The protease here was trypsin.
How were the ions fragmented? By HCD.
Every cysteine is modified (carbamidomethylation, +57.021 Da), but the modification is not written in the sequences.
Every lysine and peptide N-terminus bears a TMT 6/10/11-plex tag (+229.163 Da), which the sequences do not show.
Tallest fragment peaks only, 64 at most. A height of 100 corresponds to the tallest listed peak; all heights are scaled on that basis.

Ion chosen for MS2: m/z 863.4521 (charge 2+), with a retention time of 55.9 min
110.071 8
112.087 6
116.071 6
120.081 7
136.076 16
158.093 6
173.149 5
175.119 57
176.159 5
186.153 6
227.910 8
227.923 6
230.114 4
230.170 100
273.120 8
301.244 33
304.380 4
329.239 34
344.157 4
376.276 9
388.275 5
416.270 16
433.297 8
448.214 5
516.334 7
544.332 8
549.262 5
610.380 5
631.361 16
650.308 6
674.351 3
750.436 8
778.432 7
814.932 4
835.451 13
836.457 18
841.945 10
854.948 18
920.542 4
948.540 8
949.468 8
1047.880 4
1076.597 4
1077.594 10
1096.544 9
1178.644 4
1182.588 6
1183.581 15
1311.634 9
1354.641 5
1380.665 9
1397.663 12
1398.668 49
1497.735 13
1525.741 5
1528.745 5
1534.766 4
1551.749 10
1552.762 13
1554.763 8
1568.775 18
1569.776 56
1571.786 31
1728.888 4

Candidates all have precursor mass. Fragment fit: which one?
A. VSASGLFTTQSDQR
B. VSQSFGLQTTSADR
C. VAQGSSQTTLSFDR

B

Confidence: 99%
What each peak is: y(1)+ 175.119, y(4)+ 448.214, y(5)+ 549.262, y(6)+ 650.308, y(11)+ 1182.588, y(13)+ 1397.663, b(1)+ 329.239, b(2)+ 416.270, b(3)+ 544.332, b(4)+ 631.361, b(5)+ 778.432, b(6)+ 835.451, b(7)+ 948.540, b(8)+ 1076.597, y(1)-NH3+ 158.093, y(2)-NH3+ 273.120, y(3)-NH3+ 344.157, b(13)-NH3+ 1534.766, a(1)+ 301.244, a(2)+ 388.275, a(3)+ 516.334, a(5)+ 750.436, a(7)+ 920.542, precursor-NH3++ 854.948, imm R-NH3 112.087, imm F 120.081, cleaved tag 230.170